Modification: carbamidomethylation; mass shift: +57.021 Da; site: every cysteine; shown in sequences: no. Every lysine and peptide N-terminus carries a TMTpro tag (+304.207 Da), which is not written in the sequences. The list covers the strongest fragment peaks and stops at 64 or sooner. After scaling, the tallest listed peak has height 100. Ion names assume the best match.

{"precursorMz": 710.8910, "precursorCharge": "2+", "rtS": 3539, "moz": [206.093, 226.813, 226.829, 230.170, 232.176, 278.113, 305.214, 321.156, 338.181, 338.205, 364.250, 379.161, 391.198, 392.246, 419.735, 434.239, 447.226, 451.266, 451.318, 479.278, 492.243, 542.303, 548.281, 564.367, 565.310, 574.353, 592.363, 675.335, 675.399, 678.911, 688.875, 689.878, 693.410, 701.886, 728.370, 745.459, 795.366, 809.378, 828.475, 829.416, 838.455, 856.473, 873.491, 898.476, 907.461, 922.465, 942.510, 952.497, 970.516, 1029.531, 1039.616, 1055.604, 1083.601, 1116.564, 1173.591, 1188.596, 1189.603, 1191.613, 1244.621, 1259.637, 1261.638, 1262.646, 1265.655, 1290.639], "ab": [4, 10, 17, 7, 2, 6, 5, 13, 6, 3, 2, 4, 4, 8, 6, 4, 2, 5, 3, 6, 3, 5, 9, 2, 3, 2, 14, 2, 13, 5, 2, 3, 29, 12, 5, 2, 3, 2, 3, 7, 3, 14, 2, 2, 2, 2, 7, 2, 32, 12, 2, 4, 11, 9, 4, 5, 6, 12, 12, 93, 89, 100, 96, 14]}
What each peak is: y2 +YR (338.181) | y3 +L (451.266) | y4 +N (565.310) | y5 +Y (728.370) | y6 +T (829.416) | y7 +L (942.510) | y8 +S (1029.531) | b1 +S (392.246) | b2 +S (479.278) | b3 +L (592.363) | b4 +T (693.410) | b5 +Y (856.473) | b6 +N (970.516) | b7 +L (1083.601) | y2-17 (321.156) | y3-17 (434.239) | y4-17 (548.281) | b3-18 (574.353) | b4-18 (675.399) | b5-18 (838.455) | b6-18 (952.497) | a1 (364.250) | a3 (564.367) | a5 (828.475) | a7 (1055.604) | precursor-18^2+ (701.886) | internal-TYN (379.161) | internal-YNL (391.198) | internal-LTYN (492.243) | intact tag (305.214)
Plausible peptides:
1) SSLTYNLYR	very strong, 99%
Modifications: only the fixed ones | Molecular formula: C58[13C]7H102N14[15N]2O19 | Precursor mass error: -0.6 ppm | Explained intensity: 31%

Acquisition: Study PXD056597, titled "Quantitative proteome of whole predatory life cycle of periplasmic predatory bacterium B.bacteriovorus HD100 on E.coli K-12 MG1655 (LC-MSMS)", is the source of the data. This one is from Bdellovibrio bacteriovorus HD100. Recorded for this sample: strain: HD100 and K-12 MG1655; material: cell pellet; genotype: wild type; medium: Ca/HEPES buffer. Proteolysis: trypsin. For these measurements the instrument was Orbitrap Fusion Lumos.